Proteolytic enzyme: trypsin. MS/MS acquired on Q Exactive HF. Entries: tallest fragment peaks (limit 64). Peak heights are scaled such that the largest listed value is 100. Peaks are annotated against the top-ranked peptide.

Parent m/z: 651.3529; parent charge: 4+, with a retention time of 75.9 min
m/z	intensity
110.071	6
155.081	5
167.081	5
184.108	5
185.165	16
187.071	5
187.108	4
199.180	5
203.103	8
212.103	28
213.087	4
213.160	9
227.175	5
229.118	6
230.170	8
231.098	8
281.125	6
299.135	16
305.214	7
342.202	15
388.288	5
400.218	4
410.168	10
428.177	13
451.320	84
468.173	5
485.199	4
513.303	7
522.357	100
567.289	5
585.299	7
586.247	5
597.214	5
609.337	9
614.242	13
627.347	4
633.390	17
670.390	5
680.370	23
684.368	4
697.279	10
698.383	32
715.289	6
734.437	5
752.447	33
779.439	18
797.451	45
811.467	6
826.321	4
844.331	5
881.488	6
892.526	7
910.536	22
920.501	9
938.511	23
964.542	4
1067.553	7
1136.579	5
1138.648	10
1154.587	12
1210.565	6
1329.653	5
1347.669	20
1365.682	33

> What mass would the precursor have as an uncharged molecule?
It is 2601.382 Da, since (m/z − 1.00728) × 4 gives that value.

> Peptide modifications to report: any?
Yes, modified as follows: a TMTpro tag on K23.

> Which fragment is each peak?
522.357 is y2, 451.320 is y1, 797.451 is b9, 752.447 is y4, 1365.682 is y10, 698.383 is b8, 212.103 is int(PN), 938.511 is y6, 680.370 is b8-H2O, 910.536 is b10, 1347.669 is y10-H2O, 779.439 is b9-H2O, 633.390 is y3-H2O, 185.165 is a2, 299.135 is int(PNS), 342.202 is int(LLD), 428.177 is int(PNSE), 614.242 is int(PNSEGE), 1154.587 is y8, 1138.648 is b12, 213.160 is b2, 920.501 is y6-H2O, 609.337 is b7-H2O, 203.103 is int(ET-CO), 231.098 is int(ET), 892.526 is b10-H2O, 305.214 is intact tag, 1067.553 is y7, 229.118 is int(LD), 881.488 is y5, 281.125 is int(PNS-H2O), 184.108 is int(PN-CO), 1136.579 is y8-H2O, 734.437 is y4-H2O, 227.175 is int(LL), 187.071 is int(EG), 199.180 is int(LL-CO), 670.390 is a8, 627.347 is b7, 485.199 is int(PNSEG), 213.087 is int(ET-H2O)

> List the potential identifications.
LVGQGATAVLLDVPNSEGETEAK(+304.21) (0.99)

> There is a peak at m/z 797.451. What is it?
That's b9 at m/z 797.451, in other words the first 9 residues (LVGQGATAV), charge 1+.